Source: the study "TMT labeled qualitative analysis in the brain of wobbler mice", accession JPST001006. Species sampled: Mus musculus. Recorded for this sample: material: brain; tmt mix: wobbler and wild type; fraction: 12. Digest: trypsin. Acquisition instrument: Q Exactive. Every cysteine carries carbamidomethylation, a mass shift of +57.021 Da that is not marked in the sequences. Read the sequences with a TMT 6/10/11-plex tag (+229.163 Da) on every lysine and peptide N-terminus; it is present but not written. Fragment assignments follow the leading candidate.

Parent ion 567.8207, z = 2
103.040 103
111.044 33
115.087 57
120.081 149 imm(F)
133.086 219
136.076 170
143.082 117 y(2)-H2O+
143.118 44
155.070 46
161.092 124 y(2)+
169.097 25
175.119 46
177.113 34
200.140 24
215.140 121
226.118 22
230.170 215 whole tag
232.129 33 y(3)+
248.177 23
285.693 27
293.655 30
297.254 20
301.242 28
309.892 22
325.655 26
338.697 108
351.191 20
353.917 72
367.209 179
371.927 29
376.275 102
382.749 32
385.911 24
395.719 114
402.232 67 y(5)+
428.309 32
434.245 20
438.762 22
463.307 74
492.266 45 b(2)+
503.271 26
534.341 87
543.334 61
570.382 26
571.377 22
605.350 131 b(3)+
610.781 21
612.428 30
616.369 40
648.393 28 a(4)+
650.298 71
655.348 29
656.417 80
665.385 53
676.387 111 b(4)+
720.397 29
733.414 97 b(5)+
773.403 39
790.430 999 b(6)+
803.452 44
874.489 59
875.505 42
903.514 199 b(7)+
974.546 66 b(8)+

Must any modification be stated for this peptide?
No, none.

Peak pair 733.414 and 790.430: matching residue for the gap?
The distance between the peaks is 57.016, which fits the residue mass of glycine (G), 57.021.

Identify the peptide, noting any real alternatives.
DFLAGGIAAA
Match probability: 99%

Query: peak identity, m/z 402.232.
m/z 402.232: y(5)+, the last 5 residues (GIAAA), charge 1+.

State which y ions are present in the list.
y2, y3 and y5.

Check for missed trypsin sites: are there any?
No.